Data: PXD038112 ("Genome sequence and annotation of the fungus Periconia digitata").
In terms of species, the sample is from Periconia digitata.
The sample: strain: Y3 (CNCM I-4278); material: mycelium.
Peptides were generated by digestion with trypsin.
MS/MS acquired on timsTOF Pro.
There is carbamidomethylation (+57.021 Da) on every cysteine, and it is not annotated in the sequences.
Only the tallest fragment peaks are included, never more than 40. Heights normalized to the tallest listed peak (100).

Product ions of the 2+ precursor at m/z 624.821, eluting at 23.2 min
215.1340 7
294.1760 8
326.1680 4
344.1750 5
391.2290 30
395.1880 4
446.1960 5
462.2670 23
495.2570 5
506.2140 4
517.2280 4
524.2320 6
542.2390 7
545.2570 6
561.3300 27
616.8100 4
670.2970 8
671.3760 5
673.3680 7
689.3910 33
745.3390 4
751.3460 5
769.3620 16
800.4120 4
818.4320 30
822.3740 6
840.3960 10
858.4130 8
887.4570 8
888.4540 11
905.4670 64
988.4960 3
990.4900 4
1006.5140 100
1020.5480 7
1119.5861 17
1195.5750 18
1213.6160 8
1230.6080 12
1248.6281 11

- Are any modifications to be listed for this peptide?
  No modification to report.

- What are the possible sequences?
  ELTSEQVAPFK
Confidence in the match: 99%
Other candidates: -

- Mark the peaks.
  - 215.1340: a2
- 294.1760: y2
- 326.1680: b3-H2O
- 344.1750: b3
- 391.2290: y3
- 462.2670: y4
- 495.2570: y9-NH3^2
- 542.2390: b5-H2O
- 561.3300: y5
- 670.2970: b6-H2O
- 689.3910: y6
- 769.3620: b7-H2O
- 800.4120: y7-H2O
- 818.4320: y7
- 840.3960: b8-H2O
- 858.4130: b8
- 887.4570: y8-H2O
- 888.4540: y8-NH3
- 905.4670: y8
- 988.4960: y9-H2O
- 1006.5140: y9
- 1119.5861: y10
- 1248.6281: parent

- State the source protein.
  ATP-dependent 6-phosphofructokinase (PDIGIT_LOCUS13410, A0A9W4XTN0), residues 143 to 153.